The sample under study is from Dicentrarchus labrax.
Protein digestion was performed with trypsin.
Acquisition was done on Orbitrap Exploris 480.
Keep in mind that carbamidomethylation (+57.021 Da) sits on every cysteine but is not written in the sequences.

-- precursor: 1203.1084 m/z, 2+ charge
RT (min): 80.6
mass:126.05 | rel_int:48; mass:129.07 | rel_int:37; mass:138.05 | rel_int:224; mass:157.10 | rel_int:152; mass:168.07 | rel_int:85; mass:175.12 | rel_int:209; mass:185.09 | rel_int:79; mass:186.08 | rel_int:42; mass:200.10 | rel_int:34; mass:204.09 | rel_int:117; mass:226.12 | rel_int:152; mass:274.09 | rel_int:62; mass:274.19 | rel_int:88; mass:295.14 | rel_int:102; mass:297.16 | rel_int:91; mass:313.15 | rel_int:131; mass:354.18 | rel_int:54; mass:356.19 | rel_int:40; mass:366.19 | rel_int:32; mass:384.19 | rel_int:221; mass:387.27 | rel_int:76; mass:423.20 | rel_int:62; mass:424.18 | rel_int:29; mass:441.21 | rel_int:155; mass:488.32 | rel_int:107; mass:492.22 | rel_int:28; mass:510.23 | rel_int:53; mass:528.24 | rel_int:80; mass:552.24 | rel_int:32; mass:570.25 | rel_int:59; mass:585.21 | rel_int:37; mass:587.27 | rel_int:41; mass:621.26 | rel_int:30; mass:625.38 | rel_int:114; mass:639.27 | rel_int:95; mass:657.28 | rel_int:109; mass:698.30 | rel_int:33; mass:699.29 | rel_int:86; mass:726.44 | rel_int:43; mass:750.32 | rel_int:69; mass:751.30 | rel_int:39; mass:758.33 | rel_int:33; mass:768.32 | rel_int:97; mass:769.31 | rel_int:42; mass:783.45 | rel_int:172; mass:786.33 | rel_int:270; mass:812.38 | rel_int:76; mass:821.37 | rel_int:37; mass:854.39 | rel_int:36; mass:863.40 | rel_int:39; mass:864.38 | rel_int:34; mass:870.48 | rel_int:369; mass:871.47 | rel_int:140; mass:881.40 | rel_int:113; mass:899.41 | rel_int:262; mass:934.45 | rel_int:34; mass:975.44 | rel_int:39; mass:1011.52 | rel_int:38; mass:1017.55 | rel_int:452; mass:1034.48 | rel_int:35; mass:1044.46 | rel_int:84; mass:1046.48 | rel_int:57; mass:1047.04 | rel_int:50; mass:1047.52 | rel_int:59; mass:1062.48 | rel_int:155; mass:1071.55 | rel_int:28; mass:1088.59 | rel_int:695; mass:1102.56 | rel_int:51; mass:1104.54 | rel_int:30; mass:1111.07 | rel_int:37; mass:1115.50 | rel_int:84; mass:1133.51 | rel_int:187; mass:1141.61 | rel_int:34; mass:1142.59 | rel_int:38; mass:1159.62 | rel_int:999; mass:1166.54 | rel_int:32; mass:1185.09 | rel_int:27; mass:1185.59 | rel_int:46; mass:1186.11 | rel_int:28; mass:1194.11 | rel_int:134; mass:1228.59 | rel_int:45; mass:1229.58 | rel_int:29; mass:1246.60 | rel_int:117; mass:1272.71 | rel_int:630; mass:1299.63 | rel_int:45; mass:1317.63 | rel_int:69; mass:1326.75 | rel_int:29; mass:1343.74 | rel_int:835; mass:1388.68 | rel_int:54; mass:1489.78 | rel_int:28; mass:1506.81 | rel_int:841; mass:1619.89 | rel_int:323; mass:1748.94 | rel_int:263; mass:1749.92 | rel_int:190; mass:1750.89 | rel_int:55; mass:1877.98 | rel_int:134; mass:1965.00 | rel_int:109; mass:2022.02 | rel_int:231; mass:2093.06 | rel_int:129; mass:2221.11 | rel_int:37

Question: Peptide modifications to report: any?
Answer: None.

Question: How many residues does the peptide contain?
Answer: The peptide is 23 residues long.

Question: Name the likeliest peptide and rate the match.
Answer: SPQAGSEELYALAAFSGTHTIVR (99%)

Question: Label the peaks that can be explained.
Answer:
mz,ion
175.12,y(1)
274.19,y(2)
387.27,y(3)
488.32,y(4)
625.38,y(5)
783.45,y(7)
870.48,y(8)
1017.55,y(9)
1088.59,y(10)
1159.62,y(11)
1272.71,y(12)
1343.74,y(13)
1506.81,y(14)
1619.89,y(15)
1748.94,y(16)
1877.98,y(17)
1965.00,y(18)
2022.02,y(19)
1011.52,y(19)²⁺
2093.06,y(20)
1047.04,y(20)²⁺
2221.11,y(21)
1111.07,y(21)²⁺
185.09,b(2)
313.15,b(3)
384.19,b(4)
441.21,b(5)
528.24,b(6)
657.28,b(7)
786.33,b(8)
899.41,b(9)
1062.48,b(10)
1133.51,b(11)
1246.60,b(12)
1317.63,b(13)
1388.68,b(14)
1071.55,y(10)-NH3
1141.61,y(11)-H2O
1142.59,y(11)-NH3
1489.78,y(14)-NH3
1102.56,y(21)-NH3²⁺
295.14,b(3)-H2O
423.20,b(5)-H2O
424.18,b(5)-NH3
510.23,b(6)-H2O
639.27,b(7)-H2O
768.32,b(8)-H2O
881.40,b(9)-H2O
1044.46,b(10)-H2O
1115.50,b(11)-H2O
1228.59,b(12)-H2O
1229.58,b(12)-NH3
1299.63,b(13)-H2O
157.10,a(2)
356.19,a(4)
758.33,a(8)
1034.48,a(10)
1194.11,prec-H2O²⁺
129.07,internal AG
200.10,internal QA
226.12,internal PQ
297.16,internal PQA
354.18,internal PQAG
570.25,internal PQAGSE